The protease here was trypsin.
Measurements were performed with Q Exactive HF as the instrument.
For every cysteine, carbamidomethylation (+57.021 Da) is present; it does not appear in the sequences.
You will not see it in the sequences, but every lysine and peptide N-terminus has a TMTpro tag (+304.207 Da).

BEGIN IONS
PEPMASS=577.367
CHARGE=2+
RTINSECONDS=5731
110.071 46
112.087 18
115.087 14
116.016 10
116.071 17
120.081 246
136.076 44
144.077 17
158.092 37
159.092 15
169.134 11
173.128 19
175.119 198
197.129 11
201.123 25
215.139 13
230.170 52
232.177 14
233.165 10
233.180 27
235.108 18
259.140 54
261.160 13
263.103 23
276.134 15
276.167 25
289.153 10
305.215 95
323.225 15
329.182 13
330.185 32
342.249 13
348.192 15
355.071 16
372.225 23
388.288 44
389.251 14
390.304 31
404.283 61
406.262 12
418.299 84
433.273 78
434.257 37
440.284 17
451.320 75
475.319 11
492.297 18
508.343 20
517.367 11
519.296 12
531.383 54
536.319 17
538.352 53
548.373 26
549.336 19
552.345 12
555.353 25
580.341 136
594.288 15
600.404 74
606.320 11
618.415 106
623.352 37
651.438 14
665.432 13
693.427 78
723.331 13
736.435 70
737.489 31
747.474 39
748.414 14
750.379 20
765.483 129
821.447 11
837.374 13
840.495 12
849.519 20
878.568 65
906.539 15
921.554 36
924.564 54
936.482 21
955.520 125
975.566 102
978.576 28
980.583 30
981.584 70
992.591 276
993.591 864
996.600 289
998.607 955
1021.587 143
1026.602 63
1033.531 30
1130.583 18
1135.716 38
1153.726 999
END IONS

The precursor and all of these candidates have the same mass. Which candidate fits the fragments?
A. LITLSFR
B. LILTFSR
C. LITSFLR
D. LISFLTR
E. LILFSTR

Answer: D, LISFLTR.

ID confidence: 0.99
Labelled peaks:
imm(R-NH3): 112.087
imm(F): 120.081
y1-NH3: 158.092
y1: 175.119
y2-NH3: 259.140
y2: 276.167
whole tag: 305.215
y3-NH3: 372.225
y3: 389.251
a1: 390.304
b1: 418.299
y4-NH3: 519.296
b2: 531.383
y4: 536.319
b3-H2O: 600.404
y5-NH3: 606.320
b3: 618.415
y5: 623.352
y6: 736.435
a4: 737.489
b4-H2O: 747.474
b4: 765.483
b5: 878.568
precursor: 1153.726